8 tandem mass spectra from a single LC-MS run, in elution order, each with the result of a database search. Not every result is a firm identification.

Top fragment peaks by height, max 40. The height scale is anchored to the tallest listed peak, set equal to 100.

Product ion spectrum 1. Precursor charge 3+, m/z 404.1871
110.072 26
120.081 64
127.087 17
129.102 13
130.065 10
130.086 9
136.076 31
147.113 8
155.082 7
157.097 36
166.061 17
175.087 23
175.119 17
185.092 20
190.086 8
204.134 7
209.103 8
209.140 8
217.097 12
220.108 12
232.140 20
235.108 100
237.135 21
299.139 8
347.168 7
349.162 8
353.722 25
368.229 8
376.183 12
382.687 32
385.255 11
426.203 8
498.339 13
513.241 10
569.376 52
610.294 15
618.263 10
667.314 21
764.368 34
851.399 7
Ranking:
1. DFPSPGPHGGDK - 0.99
Modifications: none; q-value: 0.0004; Protein match: Mucin-5AC (MUC5AC, P98088); Order not fixed by the main ion series: D1-P3, G9-D11
Matched peaks: 235.108 is a2, 120.081 is imm. F, 157.097 is internal PS-CO, 764.368 is y8, 382.687 is y8²⁺, 110.072 is imm. H, 667.314 is y7, 185.092 is internal PS, 127.087 is internal PG-CO, 610.294 is y6, 129.102 is y1-H2O, 376.183 is y4, 513.241 is y5, 130.086 is y1-NH3, 426.203 is y9²⁺, 349.162 is internal GPHG, 147.113 is y1, 155.082 is internal PG, 851.399 is y9

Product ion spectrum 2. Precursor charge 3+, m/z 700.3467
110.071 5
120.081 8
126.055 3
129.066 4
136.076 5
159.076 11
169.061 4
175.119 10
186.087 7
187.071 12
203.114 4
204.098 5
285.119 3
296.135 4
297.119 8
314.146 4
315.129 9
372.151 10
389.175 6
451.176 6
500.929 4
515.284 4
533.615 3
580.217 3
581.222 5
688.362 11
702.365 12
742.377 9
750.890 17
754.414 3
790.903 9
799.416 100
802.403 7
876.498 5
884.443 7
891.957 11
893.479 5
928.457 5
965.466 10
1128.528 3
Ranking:
1. FPSPGPHGGDKETYNNIIR - 0.60
Matched peaks: 175.119 is y1, 120.081 is imm. F, 884.443 is y16²⁺, 110.071 is imm. H, 136.076 is imm. Y, 893.479 is y7, 314.146 is b3-H2O

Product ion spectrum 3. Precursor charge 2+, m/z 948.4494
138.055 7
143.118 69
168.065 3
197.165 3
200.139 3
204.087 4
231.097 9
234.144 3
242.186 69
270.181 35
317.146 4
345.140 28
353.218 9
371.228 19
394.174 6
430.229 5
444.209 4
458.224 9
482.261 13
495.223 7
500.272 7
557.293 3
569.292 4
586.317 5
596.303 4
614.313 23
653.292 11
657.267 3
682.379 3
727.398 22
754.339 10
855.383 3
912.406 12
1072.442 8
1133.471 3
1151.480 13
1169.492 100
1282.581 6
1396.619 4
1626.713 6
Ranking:
1. (+57.02)-IVTENIPC(+57.02)GTTGTTC(+57.02)SK - 0.75
Matched peaks: 1169.492 is y11, 143.118 is a1, 242.186 is a2, 270.181 is b2, 345.140 is internal TEN, 614.313 is b5, 727.398 is b6, 371.228 is b3, 1151.480 is y11-H2O, 482.261 is b4-H2O, 912.406 is y9, 653.292 is y6, 754.339 is y7, 458.224 is internal TENI, 353.218 is b3-H2O, 231.097 is internal TE, 1072.442 is y10, 500.272 is b4, 495.223 is y4, 1626.713 is y15, 394.174 is y3, 1282.581 is y12, 586.317 is a5, 317.146 is internal GTTG, 596.303 is b5-H2O, 1396.619 is y13, 444.209 is internal VTEN, 855.383 is y8, 234.144 is y2

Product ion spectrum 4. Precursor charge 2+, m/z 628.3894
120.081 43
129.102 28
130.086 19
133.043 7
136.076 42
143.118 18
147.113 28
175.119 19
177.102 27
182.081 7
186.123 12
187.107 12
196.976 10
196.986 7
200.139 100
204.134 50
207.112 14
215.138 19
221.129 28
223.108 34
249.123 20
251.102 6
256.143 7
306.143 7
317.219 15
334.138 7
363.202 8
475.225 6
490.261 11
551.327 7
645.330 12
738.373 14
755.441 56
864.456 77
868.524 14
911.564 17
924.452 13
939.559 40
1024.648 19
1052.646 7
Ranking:
1. RLSGLLDLALGK - 0.90
Modifications: none; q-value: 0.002; Protein match: Alpha-amylase 1A (AMY1A, P0DUB6); Order not fixed by the main ion series: R1-D7
Matched peaks: 755.441 is b7, 204.134 is y2, 939.559 is b9, 129.102 is y1-H2O, 147.113 is y1, 130.086 is y1-NH3, 1024.648 is a10, 911.564 is a9, 317.219 is y3, 868.524 is b8, 187.107 is y2-NH3, 186.123 is y2-H2O, 1052.646 is b10

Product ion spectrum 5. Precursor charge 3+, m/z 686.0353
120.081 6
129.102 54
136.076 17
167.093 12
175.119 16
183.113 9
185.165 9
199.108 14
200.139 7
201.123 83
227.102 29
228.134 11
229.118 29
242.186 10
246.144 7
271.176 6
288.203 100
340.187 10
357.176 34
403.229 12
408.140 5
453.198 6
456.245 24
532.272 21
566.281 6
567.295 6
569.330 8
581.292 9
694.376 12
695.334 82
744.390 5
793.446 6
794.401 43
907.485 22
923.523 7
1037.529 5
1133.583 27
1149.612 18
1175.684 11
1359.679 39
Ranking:
1. DLQVLKPEPELVYEDLR - 0.99
Modifications: none; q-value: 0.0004; Protein match: Polymeric immunoglobulin receptor (PIGR, P01833); Order not fixed by the main ion series: D1-L2, P7-E8, P9-E10
Matched peaks: 288.203 is y2, 201.123 is a2, 695.334 is y5, 794.401 is y6, 1359.679 is y11, 357.176 is b3, 227.102 is internal PE, 229.118 is b2, 1133.583 is y9, 456.245 is b4, 907.485 is y7, 532.272 is y4, 1149.612 is b10, 136.076 is imm. Y, 175.119 is y1, 199.108 is internal PE-CO, 403.229 is y3, 228.134 is internal QV, 340.187 is internal PEL, 242.186 is internal LK, 569.330 is b5, 923.523 is b8, 200.139 is internal QV-CO, 567.295 is y9²⁺, 453.198 is internal PEPE, 271.176 is y2-NH3, 566.281 is internal PEPEL, 744.390 is y12²⁺, 408.140 is internal YED

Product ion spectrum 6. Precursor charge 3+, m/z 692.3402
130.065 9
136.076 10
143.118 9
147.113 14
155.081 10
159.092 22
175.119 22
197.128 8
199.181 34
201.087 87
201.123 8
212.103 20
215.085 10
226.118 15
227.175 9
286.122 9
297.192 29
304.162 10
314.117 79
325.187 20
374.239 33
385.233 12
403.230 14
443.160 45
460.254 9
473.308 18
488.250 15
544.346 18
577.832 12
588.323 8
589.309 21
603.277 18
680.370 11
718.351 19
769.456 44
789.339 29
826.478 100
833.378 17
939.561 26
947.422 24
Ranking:
1. IIPGGIYDADLNDEWVQ(+0.98)R - 0.90
Modifications: deamidation on Q17; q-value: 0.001; Protein match: Cystatin-S (CST4, P01036); Order not fixed by the main ion series: P3-L11
Matched peaks: 199.181 is a2, 947.422 is y7, 175.119 is y1, 159.092 is imm. W, 589.309 is y4, 212.103 is internal PGG, 325.187 is internal IPGG, 718.351 is y5, 603.277 is internal PGGIYD, 833.378 is y6, 488.250 is internal PGGIY, 403.230 is y3, 136.076 is imm. Y, 304.162 is y2, 227.175 is b2

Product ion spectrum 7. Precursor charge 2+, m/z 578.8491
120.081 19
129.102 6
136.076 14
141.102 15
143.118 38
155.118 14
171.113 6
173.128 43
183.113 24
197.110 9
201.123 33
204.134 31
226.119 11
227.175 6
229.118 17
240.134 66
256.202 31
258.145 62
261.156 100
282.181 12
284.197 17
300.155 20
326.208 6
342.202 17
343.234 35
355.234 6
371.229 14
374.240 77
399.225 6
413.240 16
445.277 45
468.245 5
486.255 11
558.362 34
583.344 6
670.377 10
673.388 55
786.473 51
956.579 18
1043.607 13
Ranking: unidentified

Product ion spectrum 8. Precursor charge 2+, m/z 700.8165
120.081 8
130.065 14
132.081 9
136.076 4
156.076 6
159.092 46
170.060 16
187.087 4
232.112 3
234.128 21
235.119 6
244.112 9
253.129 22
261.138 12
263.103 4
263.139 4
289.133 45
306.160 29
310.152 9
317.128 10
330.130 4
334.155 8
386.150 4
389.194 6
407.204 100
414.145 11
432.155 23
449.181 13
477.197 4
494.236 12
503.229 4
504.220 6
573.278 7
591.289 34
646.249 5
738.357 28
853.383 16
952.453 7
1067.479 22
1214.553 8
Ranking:
1. WFDVDFPSPGPH - 0.99
Modifications: none; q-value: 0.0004; Protein match: Mucin-5AC (MUC5AC, P98088); Order not fixed by the main ion series: none
Matched peaks: 407.204 is y4, 159.092 is imm. W, 591.289 is y6, 306.160 is a2, 738.357 is y7, 1067.479 is y10, 253.129 is y2, 853.383 is y8, 449.181 is b3, 494.236 is y5, 310.152 is y3, 120.081 is imm. F, 334.155 is b2, 1214.553 is y11, 573.278 is y6-H2O, 952.453 is y9, 235.119 is y2-H2O, 389.194 is y4-H2O, 156.076 is y1, 477.197 is internal FDVD, 330.130 is internal DVD, 263.103 is internal FD

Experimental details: The sample was prepared from Homo sapiens. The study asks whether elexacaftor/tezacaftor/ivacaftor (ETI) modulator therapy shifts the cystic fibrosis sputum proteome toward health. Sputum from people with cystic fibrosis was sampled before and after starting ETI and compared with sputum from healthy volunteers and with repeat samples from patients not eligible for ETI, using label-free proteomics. Sample conditions: material: sputum. The protein sample was treated with trypsin for digestion. The mass spectrometer used for acquisition was Q Exactive HF.